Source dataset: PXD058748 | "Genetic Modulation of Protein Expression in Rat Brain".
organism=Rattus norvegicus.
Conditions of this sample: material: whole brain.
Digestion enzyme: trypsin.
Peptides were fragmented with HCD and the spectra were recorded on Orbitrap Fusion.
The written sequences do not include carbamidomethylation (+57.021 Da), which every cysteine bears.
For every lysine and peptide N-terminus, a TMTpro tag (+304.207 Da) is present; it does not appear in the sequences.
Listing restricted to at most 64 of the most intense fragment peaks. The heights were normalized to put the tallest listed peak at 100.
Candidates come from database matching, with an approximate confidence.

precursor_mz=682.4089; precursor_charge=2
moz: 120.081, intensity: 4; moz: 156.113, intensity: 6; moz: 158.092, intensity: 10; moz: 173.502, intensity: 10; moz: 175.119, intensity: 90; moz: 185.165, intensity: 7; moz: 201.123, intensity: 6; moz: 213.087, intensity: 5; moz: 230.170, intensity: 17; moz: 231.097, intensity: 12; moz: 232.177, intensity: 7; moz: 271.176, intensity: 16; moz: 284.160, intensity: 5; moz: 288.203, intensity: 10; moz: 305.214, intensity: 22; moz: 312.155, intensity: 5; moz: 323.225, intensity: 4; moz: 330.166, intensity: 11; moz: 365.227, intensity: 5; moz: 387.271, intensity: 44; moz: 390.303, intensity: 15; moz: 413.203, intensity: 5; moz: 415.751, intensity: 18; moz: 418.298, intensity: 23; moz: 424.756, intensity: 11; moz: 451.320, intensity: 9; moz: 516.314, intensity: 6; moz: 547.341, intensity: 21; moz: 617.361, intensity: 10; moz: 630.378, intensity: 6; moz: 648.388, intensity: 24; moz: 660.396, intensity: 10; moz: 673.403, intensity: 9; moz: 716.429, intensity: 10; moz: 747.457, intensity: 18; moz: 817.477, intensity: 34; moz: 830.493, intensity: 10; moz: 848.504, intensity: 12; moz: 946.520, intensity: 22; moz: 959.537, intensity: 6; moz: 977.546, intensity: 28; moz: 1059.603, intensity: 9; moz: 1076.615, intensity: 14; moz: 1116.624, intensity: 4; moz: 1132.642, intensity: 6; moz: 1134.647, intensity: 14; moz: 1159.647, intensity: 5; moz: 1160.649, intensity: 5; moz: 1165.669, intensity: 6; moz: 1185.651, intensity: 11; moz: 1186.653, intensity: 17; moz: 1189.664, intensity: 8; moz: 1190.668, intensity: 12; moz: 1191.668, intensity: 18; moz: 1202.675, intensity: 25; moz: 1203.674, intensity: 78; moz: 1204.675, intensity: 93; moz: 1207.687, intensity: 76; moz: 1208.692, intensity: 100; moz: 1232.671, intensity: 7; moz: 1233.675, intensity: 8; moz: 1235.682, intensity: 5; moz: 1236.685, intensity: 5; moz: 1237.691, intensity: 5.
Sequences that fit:
- LETVTEVIR 99%
PTMs: only the fixed ones
Chemical formula: C54[13C]7H107N13[15N]2O19
Calculated monoisotopic mass: 1362.8043 Da
Precursor error: -0.8 ppm
Bond coverage: 8 of 8
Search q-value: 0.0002
From protein: Jouberin (Ahi1, Q6DTM3)
Location: 835-843
Protein's organism: Rattus norvegicus
Order not shown by the fragments: none
Assignments: 175.119 -> y1; 387.271 -> y3; 817.477 -> y7; 977.546 -> b6; 648.388 -> b3; 418.298 -> b1; 946.520 -> y8; 305.214 -> tag ion; 547.341 -> b2; 747.457 -> b4; 271.176 -> y2-NH3; 390.303 -> a1; 1076.615 -> b7; 848.504 -> b5; 330.166 -> int. ETV; 830.493 -> b5-H2O; 158.092 -> y1-NH3; 288.203 -> y2; 617.361 -> y5; 716.429 -> y6; 673.403 -> parent-H2O^2+; 630.378 -> b3-H2O; 516.314 -> y4; 959.537 -> b6-H2O; 312.155 -> int. ETV-H2O